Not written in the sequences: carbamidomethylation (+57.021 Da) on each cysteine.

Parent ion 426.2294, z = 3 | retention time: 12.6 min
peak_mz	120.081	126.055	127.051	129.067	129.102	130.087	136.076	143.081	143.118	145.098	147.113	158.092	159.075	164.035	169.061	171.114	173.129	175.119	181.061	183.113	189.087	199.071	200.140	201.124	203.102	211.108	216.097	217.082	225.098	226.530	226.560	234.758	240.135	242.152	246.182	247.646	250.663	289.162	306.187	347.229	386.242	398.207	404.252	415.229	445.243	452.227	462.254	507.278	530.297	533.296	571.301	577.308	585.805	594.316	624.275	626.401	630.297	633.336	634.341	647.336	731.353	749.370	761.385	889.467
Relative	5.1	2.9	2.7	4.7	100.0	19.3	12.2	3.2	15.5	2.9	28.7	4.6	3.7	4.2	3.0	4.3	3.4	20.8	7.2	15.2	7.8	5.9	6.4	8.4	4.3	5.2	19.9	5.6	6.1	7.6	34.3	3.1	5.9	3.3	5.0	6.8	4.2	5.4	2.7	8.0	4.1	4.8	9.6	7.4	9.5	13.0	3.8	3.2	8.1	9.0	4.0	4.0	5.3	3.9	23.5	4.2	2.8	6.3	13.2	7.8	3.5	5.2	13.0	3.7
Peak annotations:
  129.10 y1-H2O
  130.09 y1-NH3
  147.11 y1
  183.11 b2-NH3
  200.14 b2
  246.18 y2
  347.23 y3
  386.24 y4-H2O
  398.21 b4-NH3
  404.25 y4
  415.23 b4
  533.30 y5
  594.32 y11-H2O(2+)
  634.34 y6
  731.35 y7-H2O
  749.37 y7
Peptide: AKTNLDTEGTVK - 99%
Molecular formula: C53H93N15O21
Calculated monoisotopic mass: 1275.6670 Da
Error: -0.5 ppm
Share of listed intensity explained: 41%
Backbone bonds with an ion: 9 of 11
Residues the ladder does not order: A1-K2, T3-N4

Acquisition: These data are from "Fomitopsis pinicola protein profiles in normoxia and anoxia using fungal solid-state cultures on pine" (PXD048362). The sample was obtained from Fomitopsis pinicola. Proteins were proteolysed with trypsin. Tandem mass spectra were obtained on Orbitrap Exploris 480.